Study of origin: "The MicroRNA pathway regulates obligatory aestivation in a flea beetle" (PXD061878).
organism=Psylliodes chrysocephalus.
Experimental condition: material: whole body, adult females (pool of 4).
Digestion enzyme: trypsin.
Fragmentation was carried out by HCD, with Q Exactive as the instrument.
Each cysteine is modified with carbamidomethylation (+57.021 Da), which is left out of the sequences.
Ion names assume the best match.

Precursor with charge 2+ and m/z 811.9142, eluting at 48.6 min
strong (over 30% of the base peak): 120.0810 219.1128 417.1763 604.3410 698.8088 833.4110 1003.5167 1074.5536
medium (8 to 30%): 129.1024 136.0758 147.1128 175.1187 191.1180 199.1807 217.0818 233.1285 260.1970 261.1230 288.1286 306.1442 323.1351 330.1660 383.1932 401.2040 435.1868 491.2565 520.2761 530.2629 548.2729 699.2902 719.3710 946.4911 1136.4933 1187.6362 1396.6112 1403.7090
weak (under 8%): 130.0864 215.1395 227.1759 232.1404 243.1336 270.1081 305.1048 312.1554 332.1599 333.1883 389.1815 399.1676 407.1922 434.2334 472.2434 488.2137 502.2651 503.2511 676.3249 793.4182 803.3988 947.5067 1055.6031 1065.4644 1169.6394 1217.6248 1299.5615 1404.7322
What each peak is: y1 +R 175.1187, y2 +G 232.1404, y3 +T 333.1883, y4 +T 434.2334, y5 +G 491.2565, y6 +L 604.3410, y7 +D 719.3710, y8 +N 833.4110, y9 +I 946.4911, y10 +G 1003.5167, y10++ 502.2651, y11 +A 1074.5536, y12 +I 1187.6362, y14 +SE 1403.7090, b2 +FA 219.1128, b3 +S 306.1442, b4 +E 435.1868, b5 +I 548.2729, b7 +AG 676.3249, b4-H2O 417.1763, b5-H2O 530.2629, a2 191.1180, a4 407.1922, a5 520.2761, internal-EI-CO 215.1395, internal-SE 217.0818, internal-EI 243.1336, internal-SEI-H2O 312.1554, internal-SEI 330.1660, internal-ASEI 401.2040, immonium F 120.0810
Possible peptides:
- FASEIAGINDLGTTGR picked at isotope +1, good, 90%
Share of listed intensity explained: 67%
Cleavages seen: 14 of 15